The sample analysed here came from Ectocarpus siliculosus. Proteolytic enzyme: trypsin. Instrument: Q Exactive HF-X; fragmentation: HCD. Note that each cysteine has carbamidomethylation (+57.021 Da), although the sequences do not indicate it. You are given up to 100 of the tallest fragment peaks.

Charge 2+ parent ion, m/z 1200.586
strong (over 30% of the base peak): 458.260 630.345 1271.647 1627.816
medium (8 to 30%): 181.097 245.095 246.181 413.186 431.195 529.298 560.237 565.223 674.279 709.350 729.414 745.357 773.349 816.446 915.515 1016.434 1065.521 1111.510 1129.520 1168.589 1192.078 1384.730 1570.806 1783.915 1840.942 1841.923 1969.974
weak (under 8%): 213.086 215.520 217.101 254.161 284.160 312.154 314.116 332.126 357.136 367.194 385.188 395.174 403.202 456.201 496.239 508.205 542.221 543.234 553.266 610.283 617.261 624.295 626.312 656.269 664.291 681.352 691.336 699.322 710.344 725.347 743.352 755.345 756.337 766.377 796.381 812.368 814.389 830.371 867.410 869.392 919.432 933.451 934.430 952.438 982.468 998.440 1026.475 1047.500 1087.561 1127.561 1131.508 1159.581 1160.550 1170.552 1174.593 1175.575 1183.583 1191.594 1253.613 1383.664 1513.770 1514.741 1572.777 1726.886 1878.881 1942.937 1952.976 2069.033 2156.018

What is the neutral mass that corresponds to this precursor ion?
2399.157 Da, found by subtracting 1.00728 from the m/z and multiplying the difference by 2.

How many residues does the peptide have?
25 residues long.

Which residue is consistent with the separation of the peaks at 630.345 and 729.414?
A difference of 99.069 is observed; it matches valine (V), residue mass 99.068.

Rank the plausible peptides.
M[Oxidation]PSVEGGVGGELPSGDVSVTAPDVK, confident

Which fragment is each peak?
y2+ +VK = 246.181, y4+ +PD = 458.260, y5+ +A = 529.298, y6+ +T = 630.345, y7+ +V = 729.414, y8+ +S = 816.446, y9+ +V = 915.515, y11+ +GD = 1087.561, y12+ +S = 1174.593, y13+ +P = 1271.647, y14+ +L = 1384.730, y15+ +E = 1513.770, y16+ +G = 1570.806, y17+ +G = 1627.816, y18+ +V = 1726.886, y19+ +G = 1783.915, y20+ +G = 1840.942, y21+ +E = 1969.974, y22+ +V = 2069.033, b2+ +M[Oxidation]P = 245.095, b3+ +S = 332.126, b4+ +V = 431.195, b5+ +E = 560.237, b6+ +G = 617.261, b7+ +G = 674.279, b8+ +V = 773.349, b9+ +G = 830.371, b11+ +GE = 1016.434, b12+ +L = 1129.520, b2-CH4SO+ = 181.097, b3-H2O+ = 314.116, b4-H2O+ = 413.186, b5-CH4SO+ = 496.239, b7-CH4SO+ = 610.283, b7-H2O+ = 656.269, b8-CH4SO+ = 709.350, b8-H2O+ = 755.345, b9-CH4SO+ = 766.377, b9-H2O+ = 812.368, b11-CH4SO+ = 952.438, b12-CH4SO+ = 1065.521, b12-H2O+ = 1111.510, a2+ = 217.101, a4+ = 403.202, a8+ = 745.357, precursor-CH4SO++ = 1168.589, precursor-NH3++ = 1192.078, PD internal = 213.086, PSV internal = 284.160, PDV internal = 312.154

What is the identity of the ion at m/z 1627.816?
m/z 1627.816 is assigned as y17+, that is, the last 17 residues (GGELPSGDVSVTAPDVK), charge 1+.

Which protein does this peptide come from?
Similar to AHNAK nucleoprotein (Esi_0000_0320, D8LB94), residues 1253 to 1277.